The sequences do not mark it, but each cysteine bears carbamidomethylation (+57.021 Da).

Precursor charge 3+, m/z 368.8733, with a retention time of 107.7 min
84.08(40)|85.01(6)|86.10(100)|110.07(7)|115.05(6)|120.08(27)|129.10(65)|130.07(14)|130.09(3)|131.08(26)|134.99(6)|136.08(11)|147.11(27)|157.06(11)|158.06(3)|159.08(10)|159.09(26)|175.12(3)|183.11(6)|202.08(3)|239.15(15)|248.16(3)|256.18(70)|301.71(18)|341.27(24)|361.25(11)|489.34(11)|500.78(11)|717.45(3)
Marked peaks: 147.11 [y1 +K]; 248.16 [y2 +T]; 361.25 [y3 +L]; 489.34 [y4 +K]; 301.71 [y5++ +I]; 717.45 [y6 +D]; 202.08 [b2 +SN]; 129.10 [y1-H2O]; 130.09 [y1-NH3]; 500.78 [y8-NH3++]; 84.08 [Imm-K-NH3]; 86.10 [Imm-L/I]; 159.09 [Imm-W]
First choice: SNWDIKLTK (0.99)
Calculated monoisotopic mass: 1103.5975 Da
Precursor error: +0.5 ppm
Explained intensity: 57%
Source protein: Periplasmic murein D-alanyl-D-alanine endopeptidase (pbpG, Q88GD0)
Protein positions: 226-234
Protein's organism: Pseudomonas putida
Residues the ladder does not order: S1-N2

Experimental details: Sample from Pseudomonas putida KT2440. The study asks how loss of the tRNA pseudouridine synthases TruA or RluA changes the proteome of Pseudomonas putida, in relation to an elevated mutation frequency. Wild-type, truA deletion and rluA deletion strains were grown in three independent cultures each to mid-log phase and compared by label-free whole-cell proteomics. Recorded for this sample: strain: PaW85 (KT2440 isogenic); material: whole cells; genotype: wild type; medium: M9 glucose + casamino acids; time: mid-log phase. enzyme=trypsin. Tandem mass spectra were obtained on LTQ Orbitrap XL.